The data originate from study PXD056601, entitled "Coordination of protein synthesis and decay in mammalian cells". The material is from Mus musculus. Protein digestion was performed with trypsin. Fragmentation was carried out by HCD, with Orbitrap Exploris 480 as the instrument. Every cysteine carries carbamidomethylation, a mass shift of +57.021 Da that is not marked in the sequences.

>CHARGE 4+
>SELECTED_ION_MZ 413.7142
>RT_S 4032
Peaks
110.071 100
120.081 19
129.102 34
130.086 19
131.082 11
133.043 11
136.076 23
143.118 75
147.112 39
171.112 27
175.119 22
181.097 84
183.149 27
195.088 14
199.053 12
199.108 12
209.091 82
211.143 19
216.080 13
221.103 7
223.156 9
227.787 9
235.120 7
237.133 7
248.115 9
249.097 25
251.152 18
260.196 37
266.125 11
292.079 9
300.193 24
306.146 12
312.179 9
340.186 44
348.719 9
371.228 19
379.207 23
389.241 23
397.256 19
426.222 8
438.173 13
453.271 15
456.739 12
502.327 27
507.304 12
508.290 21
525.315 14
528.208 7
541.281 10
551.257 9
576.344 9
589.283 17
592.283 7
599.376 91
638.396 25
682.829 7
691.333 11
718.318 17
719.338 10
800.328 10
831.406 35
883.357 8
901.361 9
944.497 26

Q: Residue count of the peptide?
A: It contains 15 residues.

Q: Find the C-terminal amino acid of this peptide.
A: Lysine, i.e. K.

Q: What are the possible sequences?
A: CMVHSAGGTLIQHLK
Estimated probability: 99%

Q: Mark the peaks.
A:
147.112  y1
260.196  y2
397.256  y3
525.315  y4
638.396  y5
292.079  b2
528.208  b4
800.328  b8
901.361  b9
129.102  y1-H2O
130.086  y1-NH3
507.304  y4-H2O
508.290  y4-NH3
883.357  b9-H2O
133.043  a1
379.207  internal IQH
110.071  Imm-H